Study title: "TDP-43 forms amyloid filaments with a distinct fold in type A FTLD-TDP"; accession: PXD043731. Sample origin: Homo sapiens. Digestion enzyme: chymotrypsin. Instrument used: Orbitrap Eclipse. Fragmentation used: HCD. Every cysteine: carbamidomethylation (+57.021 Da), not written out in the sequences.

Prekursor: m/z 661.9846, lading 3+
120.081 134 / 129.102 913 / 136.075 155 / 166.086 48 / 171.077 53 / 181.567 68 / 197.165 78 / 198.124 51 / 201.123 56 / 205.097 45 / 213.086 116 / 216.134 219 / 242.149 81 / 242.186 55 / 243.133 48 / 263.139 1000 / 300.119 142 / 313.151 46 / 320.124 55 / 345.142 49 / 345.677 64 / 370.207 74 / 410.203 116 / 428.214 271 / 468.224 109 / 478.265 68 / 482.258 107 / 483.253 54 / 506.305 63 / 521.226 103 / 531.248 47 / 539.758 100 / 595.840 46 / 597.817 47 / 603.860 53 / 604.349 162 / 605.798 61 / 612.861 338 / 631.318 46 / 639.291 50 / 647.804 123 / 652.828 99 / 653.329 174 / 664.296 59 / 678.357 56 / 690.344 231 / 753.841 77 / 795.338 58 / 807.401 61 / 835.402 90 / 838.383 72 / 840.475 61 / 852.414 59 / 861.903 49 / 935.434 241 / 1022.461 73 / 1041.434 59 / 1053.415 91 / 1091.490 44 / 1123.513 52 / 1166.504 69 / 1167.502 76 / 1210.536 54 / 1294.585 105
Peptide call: KLEEMGFKDTDPDSKPF, probability 0.99
PTMs: none
Theoretical neutral mass: 1982.9295 Da
Precursor error: +1.2 ppm
Explained intensity: 37%
Specificity: one end was not made by the enzyme
Fragment annotation: y1 = 166.086 | y2 = 263.139 | y4 = 478.265 | y6 = 690.344 | y6^2 = 345.677 | b2 = 242.186 | b5 = 631.318 | b7 = 835.402 | b8^2 = 482.258 | b9^2 = 539.758 | b11 = 1294.585 | b11^2 = 647.804 | b13^2 = 753.841 | b9-17^2 = 531.248 | b11-17^2 = 639.291 | a7 = 807.401 | int(PDS) = 300.119 | int(PDSK) = 428.214 | imm. F = 120.081